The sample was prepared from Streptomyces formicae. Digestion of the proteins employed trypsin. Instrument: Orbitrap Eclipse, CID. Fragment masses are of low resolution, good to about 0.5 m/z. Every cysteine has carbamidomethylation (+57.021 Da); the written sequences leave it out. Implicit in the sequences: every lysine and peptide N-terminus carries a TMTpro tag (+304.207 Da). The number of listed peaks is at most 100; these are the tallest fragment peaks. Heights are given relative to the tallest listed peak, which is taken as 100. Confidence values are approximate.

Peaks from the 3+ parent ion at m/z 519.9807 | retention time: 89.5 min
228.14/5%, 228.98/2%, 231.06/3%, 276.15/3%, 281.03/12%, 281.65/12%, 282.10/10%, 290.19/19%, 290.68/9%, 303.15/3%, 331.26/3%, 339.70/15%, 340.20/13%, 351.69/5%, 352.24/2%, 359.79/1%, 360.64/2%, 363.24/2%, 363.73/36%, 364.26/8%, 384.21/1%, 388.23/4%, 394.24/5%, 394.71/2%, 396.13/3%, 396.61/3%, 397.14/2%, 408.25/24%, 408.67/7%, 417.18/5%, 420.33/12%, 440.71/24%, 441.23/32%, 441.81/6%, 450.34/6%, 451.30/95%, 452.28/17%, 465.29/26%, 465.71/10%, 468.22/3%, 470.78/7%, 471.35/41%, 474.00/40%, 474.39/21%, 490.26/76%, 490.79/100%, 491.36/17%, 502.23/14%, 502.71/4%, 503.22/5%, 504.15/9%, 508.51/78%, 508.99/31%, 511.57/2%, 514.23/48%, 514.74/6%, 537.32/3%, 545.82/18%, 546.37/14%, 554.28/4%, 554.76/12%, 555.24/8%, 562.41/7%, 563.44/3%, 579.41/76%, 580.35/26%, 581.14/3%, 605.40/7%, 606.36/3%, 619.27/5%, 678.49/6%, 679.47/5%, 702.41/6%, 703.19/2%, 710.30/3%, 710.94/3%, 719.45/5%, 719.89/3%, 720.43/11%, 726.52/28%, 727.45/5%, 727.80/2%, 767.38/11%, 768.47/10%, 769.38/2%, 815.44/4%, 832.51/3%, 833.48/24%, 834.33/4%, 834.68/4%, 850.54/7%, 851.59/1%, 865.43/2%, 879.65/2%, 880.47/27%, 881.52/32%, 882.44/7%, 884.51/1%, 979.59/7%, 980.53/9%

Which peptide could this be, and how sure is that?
{"FWEIVQK": "almost certain"}

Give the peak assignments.
y1 (451.30) | b5(2+) (490.26) | y2 (579.41) | prec-18(3+) (514.23) | b4(2+) (441.23) | b4 (880.47) | y2 M+1 (580.35) | y2(2+) (290.19) | y3(2+) (339.70) | b6(2+) (554.76) | b3 (767.38) | b5 (979.59) | y3 (678.49)

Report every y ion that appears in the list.
y1, y2 and y3.

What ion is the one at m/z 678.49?
At m/z 678.49 the ion is y3, which denotes the last 3 residues (VQK), charge 1+.